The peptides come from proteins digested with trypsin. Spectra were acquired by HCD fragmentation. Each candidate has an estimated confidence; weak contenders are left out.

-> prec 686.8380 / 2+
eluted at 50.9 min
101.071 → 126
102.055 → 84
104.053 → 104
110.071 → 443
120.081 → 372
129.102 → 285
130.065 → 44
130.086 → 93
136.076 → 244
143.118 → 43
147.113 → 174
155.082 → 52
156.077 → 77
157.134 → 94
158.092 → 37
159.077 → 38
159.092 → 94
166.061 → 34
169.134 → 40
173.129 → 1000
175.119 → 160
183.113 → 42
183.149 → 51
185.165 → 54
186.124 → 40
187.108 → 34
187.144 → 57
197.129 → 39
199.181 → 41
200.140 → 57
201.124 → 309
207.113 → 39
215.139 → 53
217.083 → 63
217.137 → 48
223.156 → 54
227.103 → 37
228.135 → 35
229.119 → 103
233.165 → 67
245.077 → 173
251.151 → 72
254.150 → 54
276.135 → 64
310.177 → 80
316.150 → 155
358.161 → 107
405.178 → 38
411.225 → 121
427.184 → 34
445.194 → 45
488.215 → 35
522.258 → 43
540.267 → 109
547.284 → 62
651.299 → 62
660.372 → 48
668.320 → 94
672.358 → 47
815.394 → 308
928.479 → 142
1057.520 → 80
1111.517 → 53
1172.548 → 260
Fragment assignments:
mz,ion
147.113,y1 +K
310.177,y2 +Y
411.225,y3 +T
540.267,y4 +E
668.320,y5 +Q
815.394,y6 +F
928.479,y7 +L
1057.520,y8 +E
1172.548,y9 +D
201.124,b2 +SL
316.150,b3 +D
445.194,b4 +E
129.102,y1-H2O
130.086,y1-NH3
522.258,y4-H2O
651.299,y5-NH3
183.113,b2-H2O
427.184,b4-H2O
173.129,a2
217.083,DE-CO internal
229.119,LD internal
245.077,DE internal
276.135,FQ internal
358.161,LDE internal
405.178,FQE internal
101.071,imm(Q)
102.055,imm(E)
120.081,imm(F)
136.076,imm(Y)
Top hit: SLDELFQETYK - 99%
Molecular formula: C62H93N13O22
Precursor mass error: +4.1 ppm
Bond coverage: 9 of 10
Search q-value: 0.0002
Specificity: one end was not made by the enzyme